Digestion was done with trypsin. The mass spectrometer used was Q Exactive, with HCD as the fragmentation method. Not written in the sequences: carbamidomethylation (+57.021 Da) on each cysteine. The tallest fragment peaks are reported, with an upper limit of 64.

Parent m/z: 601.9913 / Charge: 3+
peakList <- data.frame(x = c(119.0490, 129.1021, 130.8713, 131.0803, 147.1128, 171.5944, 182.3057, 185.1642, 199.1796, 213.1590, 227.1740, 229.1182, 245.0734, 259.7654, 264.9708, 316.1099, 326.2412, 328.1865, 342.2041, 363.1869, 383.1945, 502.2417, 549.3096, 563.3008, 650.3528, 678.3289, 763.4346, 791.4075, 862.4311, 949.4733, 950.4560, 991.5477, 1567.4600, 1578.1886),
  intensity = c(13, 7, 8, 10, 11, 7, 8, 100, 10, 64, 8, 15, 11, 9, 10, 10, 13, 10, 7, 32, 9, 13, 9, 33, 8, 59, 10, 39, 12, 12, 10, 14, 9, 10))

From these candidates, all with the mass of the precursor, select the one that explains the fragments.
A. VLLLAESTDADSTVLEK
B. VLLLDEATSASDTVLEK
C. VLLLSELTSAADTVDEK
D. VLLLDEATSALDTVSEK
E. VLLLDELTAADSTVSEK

D fits best. b and y ions that find a matching peak: 4 for A, 5 for B, 3 for C, 8 for D and 5 for E.

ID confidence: 0.99
Annotation:
* 185.1642 = a2
* 213.1590 = b2
* 678.3289 = y6
* 791.4075 = y7
* 563.3008 = y5
* 363.1869 = y3
* 229.1182 = int(LD)
* 326.2412 = b3
* 949.4733 = y9
* 147.1128 = y1
* 245.0734 = int(DE)
* 199.1796 = int(LL-CO)
* 316.1099 = int(DEA)
* 227.1740 = int(LL)
* 129.1021 = y1-H2O